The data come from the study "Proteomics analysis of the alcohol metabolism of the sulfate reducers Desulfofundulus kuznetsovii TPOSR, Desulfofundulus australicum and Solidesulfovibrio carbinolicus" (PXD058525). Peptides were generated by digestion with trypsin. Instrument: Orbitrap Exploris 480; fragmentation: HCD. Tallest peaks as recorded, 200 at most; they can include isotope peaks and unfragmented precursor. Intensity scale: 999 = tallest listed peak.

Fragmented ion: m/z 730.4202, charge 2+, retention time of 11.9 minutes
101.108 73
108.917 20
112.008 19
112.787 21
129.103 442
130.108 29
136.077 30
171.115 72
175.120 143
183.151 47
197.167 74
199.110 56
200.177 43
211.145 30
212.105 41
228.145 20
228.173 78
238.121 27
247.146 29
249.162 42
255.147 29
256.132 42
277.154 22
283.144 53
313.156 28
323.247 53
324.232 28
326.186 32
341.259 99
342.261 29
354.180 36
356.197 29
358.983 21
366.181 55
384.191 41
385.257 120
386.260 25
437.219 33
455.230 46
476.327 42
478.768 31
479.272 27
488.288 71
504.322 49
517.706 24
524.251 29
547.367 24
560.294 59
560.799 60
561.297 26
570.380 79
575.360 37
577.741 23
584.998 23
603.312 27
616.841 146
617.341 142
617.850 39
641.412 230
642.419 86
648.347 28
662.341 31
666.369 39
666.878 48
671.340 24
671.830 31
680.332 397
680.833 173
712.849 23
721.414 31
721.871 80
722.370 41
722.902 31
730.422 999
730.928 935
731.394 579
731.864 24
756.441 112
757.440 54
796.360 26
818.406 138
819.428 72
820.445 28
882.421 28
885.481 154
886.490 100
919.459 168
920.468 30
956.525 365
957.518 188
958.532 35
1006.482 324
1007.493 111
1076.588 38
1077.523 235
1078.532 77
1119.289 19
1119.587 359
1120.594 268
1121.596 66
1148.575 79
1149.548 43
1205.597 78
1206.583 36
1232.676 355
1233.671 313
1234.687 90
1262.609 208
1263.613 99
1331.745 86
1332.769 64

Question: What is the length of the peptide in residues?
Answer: 13 residues in total.

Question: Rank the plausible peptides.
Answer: KVLYAEDAGKPLR (almost certain)

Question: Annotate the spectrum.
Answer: a1 = 101.108, immonium Y = 136.077, y1 = 175.120, a2 = 200.177, b2-NH3 = 211.145, b2 = 228.173, LY-CO internal = 249.162, LY internal = 277.154, b3-H2O = 323.247, b3-NH3 = 324.232, b3 = 341.259, b3 isotope = 342.261, y3 = 385.257, y3 isotope = 386.260, b8-NH3^2+ = 437.219, a4 = 476.327, y9^2+ = 478.768, y9^2+ isotope = 479.272, b4 = 504.322, a5 = 547.367, y10^2+ = 560.294, y10^2+ isotope = 560.799, y10^2+ 2nd isotope = 561.297, y5 = 570.380, b5 = 575.360, y11^2+ = 616.841, y11^2+ isotope = 617.341, y6 = 641.412, y6 isotope = 642.419, y12^2+ = 666.369, precursor-H2O^2+ = 721.414, precursor^2+ = 730.422, precursor^2+ isotope = 730.928, y7 = 756.441, y7 isotope = 757.440, b7 = 819.428, y8 = 885.481, y8 isotope = 886.490, y9 = 956.525, y10 = 1119.587, y10 isotope = 1120.594, y10 2nd isotope = 1121.596, y11 = 1232.676, y11 isotope = 1233.671, y12 = 1331.745